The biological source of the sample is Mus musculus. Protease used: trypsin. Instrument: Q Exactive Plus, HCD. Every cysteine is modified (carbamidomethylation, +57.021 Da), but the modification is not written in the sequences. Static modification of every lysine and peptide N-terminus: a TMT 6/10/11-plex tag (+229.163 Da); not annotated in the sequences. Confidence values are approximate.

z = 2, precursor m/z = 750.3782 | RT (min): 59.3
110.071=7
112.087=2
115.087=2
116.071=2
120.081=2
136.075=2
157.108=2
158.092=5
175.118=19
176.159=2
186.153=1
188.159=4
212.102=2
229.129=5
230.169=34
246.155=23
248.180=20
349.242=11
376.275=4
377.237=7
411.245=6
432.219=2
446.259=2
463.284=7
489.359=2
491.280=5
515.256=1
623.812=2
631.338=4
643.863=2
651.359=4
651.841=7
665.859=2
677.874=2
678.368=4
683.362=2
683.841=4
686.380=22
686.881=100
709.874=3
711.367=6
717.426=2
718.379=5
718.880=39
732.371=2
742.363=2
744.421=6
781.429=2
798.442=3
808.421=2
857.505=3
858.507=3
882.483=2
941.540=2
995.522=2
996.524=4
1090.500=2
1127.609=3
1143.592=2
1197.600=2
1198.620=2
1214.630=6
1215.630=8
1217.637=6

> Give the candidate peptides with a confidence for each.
{"FNM[Oxidation]GLLM[Oxidation]GEAR": "99%"}

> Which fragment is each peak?
R-NH3 immonium 112.087, F immonium 120.081, y1-H2O 157.108, y1-NH3 158.092, y1 175.118, y2-NH3 229.129, intact tag 230.169, y2 246.155, a1 349.242, b1 377.237, y4 432.219, a2 463.284, b2 491.280, y5-CH4SO 515.256, b4-CH4SO 631.338, precursor-CH4SO^2 718.379, b5-CH4SO 744.421, y8-CH4SO 798.442, b5 808.421, b6-CH4SO 857.505

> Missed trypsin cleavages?
Zero missed sites.

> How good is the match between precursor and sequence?
Theoretical m/z = 750.3810, thus error = -3.8 ppm.